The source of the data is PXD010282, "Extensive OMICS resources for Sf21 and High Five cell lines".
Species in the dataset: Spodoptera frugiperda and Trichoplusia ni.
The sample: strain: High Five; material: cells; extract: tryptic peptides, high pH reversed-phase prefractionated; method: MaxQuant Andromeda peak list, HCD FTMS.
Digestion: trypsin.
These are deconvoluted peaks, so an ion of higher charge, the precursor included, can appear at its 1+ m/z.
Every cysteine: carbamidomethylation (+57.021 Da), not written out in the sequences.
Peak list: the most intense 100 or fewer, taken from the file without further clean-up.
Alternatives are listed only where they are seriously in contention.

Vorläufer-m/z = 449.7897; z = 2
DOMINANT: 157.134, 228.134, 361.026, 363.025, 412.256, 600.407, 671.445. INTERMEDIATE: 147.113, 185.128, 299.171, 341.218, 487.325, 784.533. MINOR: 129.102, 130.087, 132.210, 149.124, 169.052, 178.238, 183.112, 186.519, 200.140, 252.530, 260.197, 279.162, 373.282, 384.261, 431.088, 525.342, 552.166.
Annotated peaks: 147.113 -> y1 | 260.197 -> y2 | 373.282 -> y3 | 487.325 -> y4 | 600.407 -> y5 | 671.445 -> y6 | 784.533 -> y7 | 228.134 -> b2 | 299.171 -> b3 | 412.256 -> b4 | 129.102 -> y1-H2O | 130.087 -> y1-NH3 | 200.140 -> a2 | 384.261 -> a4 | 157.134 -> int(LA-CO) | 185.128 -> int(LA) | 341.218 -> int(LNL)
Best candidate: [Carbamyl]-ALALNLLK [highly likely]
Modifications: carbamylation on the N-terminus | Elemental formula: C41H75N11O11 | Theoretical neutral mass: 897.5648 Da | Error: +0.1 ppm | Share of listed intensity explained: 70% | Bonds covered: 7 of 7 | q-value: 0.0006 | Organism: Trichoplusia ni | Measured neutral mass: 897.565 Da